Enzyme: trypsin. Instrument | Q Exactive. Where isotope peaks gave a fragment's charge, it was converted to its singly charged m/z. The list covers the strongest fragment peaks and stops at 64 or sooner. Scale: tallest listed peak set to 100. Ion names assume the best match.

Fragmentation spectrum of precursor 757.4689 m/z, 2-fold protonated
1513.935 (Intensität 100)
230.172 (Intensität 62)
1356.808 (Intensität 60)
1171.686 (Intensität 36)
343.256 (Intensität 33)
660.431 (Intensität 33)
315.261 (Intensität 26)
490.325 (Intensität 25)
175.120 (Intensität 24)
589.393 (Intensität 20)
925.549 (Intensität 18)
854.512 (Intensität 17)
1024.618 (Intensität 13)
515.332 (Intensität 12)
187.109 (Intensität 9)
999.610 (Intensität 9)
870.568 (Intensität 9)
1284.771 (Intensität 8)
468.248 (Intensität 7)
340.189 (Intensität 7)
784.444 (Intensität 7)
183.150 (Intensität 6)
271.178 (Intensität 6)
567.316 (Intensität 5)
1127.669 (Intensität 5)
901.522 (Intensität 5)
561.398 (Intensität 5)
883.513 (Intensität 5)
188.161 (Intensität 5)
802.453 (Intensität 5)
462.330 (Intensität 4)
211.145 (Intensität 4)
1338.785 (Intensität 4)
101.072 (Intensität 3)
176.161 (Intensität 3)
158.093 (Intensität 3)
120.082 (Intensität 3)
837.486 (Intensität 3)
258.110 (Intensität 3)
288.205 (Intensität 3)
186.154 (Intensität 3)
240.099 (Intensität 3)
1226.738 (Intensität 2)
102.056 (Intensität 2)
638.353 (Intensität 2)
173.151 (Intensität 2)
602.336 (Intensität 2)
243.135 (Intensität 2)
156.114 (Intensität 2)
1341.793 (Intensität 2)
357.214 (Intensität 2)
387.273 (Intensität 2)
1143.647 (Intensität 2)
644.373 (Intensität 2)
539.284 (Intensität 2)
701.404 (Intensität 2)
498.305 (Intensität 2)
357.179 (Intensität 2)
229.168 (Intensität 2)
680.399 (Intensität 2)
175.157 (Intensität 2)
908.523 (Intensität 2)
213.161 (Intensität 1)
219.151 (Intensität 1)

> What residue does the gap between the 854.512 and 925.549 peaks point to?
The difference is 71.037, which corresponds to alanine (A), residue mass 71.037.

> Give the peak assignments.
175.120 (y1 +R); 288.205 (y2 +I); 387.273 (y3 +V); 515.332 (y4 +Q); 644.373 (y5 +E); 854.512 (y7 +PI); 925.549 (y8 +A); 1024.618 (y9 +V); 1171.686 (y10 +F); 343.256 (b1 +(tmt)-I); 490.325 (b2 +F); 589.393 (b3 +V); 660.431 (b4 +A); 870.568 (b6 +PI); 999.610 (b7 +E); 1127.669 (b8 +Q); 1226.738 (b9 +V); 158.093 (y1-NH3); 271.178 (y2-NH3); 498.305 (y4-NH3); 837.486 (y7-NH3); 908.523 (y8-NH3); 315.261 (a1); 462.330 (a2); 561.398 (a3); 1513.935 (p); 183.150 (PI-CO internal); 211.145 (PI internal); 213.161 (VI internal); 240.099 (EQ-H2O internal); 243.135 (IE internal); 258.110 (EQ internal); 340.189 (PIE internal); 357.179 (EQV internal); 468.248 (PIEQ internal); 567.316 (PIEQV internal); 680.399 (PIEQVI internal); 101.072 (imm. Q); 102.056 (imm. E); 120.082 (imm. F); 230.172 (whole tag)

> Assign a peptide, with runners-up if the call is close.
1) (tmt)-IFVAPIEQVIR, 99%

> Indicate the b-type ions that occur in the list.
b1, b2, b3, b4, b6, b7, b8 and b9.

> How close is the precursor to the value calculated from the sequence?
The calculated m/z equals 757.4688; accordingly, the error equals +0.1 ppm.

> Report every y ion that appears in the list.
y1, y2, y3, y4, y5, y7, y8, y9 and y10.